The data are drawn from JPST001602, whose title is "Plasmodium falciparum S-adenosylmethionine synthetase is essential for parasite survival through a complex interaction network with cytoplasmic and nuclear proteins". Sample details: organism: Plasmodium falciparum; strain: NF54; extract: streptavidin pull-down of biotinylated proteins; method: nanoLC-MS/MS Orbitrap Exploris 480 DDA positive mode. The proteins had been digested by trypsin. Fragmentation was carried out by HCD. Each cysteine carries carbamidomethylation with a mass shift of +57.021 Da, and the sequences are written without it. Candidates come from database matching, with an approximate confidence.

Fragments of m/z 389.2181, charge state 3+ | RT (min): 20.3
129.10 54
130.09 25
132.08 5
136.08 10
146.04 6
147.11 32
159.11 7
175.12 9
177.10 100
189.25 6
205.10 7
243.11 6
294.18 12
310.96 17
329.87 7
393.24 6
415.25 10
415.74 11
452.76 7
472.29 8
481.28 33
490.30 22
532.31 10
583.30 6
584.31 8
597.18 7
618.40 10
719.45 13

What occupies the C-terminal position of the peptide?
Lysine, written K.

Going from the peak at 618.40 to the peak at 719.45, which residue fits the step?
Here the gap is 101.05, a match for threonine (T) with its residue mass of 101.05.

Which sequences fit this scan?
GFGGQTKPVFK 99%

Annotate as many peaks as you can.
- 177.10: a2
- 129.10: y1-H2O
- 481.28: y9++
- 147.11: y1
- 130.09: y1-NH3
- 490.30: y4
- 719.45: y6
- 294.18: y2
- 415.74: y7-NH3++
- 618.40: y5
- 415.25: y7-H2O++
- 205.10: b2
- 452.76: y8++
- 393.24: y3
- 243.11: GGQ internal

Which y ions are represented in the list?
y1, y2, y3, y4, y5, y6, y8 and y9.